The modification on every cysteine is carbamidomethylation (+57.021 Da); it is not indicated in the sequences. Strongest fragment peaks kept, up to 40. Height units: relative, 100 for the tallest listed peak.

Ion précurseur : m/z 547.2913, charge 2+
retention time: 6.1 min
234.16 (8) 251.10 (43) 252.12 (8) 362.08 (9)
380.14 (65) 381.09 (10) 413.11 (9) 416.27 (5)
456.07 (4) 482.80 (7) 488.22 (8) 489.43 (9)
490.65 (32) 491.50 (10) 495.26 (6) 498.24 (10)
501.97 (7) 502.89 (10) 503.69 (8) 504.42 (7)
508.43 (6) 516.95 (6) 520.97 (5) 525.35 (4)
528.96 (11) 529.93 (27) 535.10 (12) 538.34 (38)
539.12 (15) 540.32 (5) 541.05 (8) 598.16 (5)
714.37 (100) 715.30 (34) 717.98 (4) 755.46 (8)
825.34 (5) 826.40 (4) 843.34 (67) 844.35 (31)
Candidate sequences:
* LHEPEKNAR [99%]
Elemental formula: C46H76N16O15 | Calculated monoisotopic mass: 1092.5676 Da | Share of listed intensity explained: 66% | Cleavages seen: 4 of 8 | Precursor neutral mass: 1092.568 Da | Order taken from the database: P4-E5, K6-R9
What each peak is: 488.22 y4 | 714.37 y6 | 843.34 y7 | 490.65 y8++ | 251.10 b2 | 380.14 b3 | 825.34 y7-H2O | 362.08 b3-H2O | 538.34 p-H2O++ | 381.09 b3 isotope | 715.30 y6 isotope | 844.35 y7 isotope

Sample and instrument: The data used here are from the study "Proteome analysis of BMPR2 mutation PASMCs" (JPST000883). Taxonomy: Mus musculus. Conditions of this sample: material: pulmonary artery smooth muscle cells; genotype: BMPR2 mutant, PERK conditional knockout; treatment: hypoxia. Protein cleavage by trypsin. Instrument = Orbitrap Fusion ETD. Low-resolution MS/MS; allow 0.5 m/z on fragment masses.